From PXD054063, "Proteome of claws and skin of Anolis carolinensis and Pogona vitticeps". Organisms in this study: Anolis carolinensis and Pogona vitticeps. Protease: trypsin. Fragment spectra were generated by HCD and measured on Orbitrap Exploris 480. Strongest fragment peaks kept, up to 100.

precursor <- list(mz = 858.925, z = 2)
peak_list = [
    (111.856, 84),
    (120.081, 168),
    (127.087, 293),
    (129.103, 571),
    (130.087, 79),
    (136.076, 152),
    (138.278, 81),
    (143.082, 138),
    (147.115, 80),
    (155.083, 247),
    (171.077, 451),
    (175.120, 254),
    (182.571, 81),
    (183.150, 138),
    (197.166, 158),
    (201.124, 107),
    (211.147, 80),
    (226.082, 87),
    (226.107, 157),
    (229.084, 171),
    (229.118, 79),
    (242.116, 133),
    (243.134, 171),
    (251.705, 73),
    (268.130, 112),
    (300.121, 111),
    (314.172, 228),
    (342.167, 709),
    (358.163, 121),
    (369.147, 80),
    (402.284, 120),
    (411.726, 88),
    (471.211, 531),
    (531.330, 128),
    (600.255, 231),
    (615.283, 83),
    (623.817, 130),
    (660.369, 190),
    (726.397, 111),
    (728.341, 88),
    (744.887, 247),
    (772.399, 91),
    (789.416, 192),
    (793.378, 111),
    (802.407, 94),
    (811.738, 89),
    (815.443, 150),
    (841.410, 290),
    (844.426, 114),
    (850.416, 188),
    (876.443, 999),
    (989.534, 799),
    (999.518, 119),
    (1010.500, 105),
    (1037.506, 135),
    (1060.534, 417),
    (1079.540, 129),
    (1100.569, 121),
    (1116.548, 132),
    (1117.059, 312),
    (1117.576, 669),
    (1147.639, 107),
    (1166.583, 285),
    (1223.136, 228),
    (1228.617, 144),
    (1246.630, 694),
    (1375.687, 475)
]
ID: [Acetyl]-ADLEEQLSEEEKVR
Assignment confidence: 99%
Modified residues: acetylation on the N-terminus
Calculated mass: 1715.8214 Da
Protein match: F-actin-capping protein subunit alpha (CAPZA2, A0A6J0TGQ2)
Labelled peaks: y1 175.120; int. LS 201.124; b2 229.084; int. DL 229.118; int. LE 243.134; a3 314.172; b3 342.167; int. DLE 358.163; y3 402.284; b4 471.211; y4 531.330; b5 600.255; y10++ 623.817; y5 660.369; y12++ 744.887; y6-NH3 772.399; y6 789.416; y13++ 802.407; b7 841.410; precursor-NH3++ 850.416; y7 876.443; y8 989.534; y9-NH3 1100.569; y9 1117.576; y10-H2O 1228.617; y10 1246.630; y11 1375.687